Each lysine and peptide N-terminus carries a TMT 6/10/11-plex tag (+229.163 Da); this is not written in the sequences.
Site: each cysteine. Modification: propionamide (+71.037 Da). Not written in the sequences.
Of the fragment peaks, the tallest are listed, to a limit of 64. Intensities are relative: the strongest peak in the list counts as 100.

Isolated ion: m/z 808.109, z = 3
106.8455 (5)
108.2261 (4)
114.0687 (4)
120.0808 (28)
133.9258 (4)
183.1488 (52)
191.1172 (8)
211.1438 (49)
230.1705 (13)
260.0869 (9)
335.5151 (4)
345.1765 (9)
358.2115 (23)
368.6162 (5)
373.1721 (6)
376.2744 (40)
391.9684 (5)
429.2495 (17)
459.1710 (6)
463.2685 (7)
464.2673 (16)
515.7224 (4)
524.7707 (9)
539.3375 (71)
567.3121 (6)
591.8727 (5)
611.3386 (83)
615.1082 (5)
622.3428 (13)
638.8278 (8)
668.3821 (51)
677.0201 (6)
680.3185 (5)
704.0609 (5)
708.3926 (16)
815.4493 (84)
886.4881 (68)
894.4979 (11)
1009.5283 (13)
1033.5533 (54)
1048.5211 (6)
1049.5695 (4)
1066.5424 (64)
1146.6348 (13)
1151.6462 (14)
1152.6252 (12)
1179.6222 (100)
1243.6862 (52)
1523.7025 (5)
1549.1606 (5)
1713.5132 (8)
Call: YAFPVSN[+0.9840]GLPLFAFEYK [99%]
Modified residues: deamidation on N7
Matched intensity: 86%
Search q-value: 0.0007
Precursor neutral mass: 2421.305 Da
Assignments:
  1179.62 b9
  815.45 y4
  611.34 b3
  539.34 y2
  886.49 y5
  1066.54 b8
  1033.55 y6
  1243.69 y8
  183.15 int(LP-CO)
  668.38 y3
  211.14 int(LP)
  376.27 y1
  120.08 imm(F)
  358.21 int(PLF)
  429.25 int(PLFA)
  464.27 b2
  708.39 b4
  230.17 intact tag
  622.34 y8(2+)
  1009.53 b7
  1146.63 y7
  894.50 b6
  260.09 int(SN[+0.9840]G)
  1048.52 b8-H2O
  373.17 int(SN[+0.9840]GL)

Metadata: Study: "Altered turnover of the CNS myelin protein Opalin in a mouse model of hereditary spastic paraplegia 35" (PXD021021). organism=Mus musculus. Experimental condition: material: brain myelin; mixed conditions: wild type and FA2H knockout at 6, 13 and 17 months. Proteolysis was carried out with trypsin. Acquired on LTQ Orbitrap Velos. These are deconvoluted peaks, so an ion of higher charge, the precursor included, can appear at its 1+ m/z.